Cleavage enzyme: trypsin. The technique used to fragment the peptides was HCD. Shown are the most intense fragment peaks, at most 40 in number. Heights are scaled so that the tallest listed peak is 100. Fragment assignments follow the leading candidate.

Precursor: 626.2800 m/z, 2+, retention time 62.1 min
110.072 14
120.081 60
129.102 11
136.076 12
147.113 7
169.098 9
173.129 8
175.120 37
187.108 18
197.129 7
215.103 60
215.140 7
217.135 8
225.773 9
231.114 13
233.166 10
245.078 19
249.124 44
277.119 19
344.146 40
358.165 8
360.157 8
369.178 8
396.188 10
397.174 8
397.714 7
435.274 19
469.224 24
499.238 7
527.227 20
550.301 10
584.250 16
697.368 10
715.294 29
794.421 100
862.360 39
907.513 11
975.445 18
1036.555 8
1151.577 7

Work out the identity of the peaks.
ion	m/z
y1 +R	175.12
y3 +YM	469.22
y4 +D	584.25
y5 +M	715.29
y6 +F	862.36
y7 +I	975.45
b2 +EF	277.12
a2	249.12
immonium F	120.08
immonium Y	136.08

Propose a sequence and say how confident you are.
1. EFIFMDYMR: confident

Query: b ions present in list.
b2.

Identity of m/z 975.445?
You are looking at y7 at m/z 975.445, which corresponds to the last 7 residues (IFMDYMR), charge 1+.

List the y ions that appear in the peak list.
y1, y3, y4, y5, y6 and y7.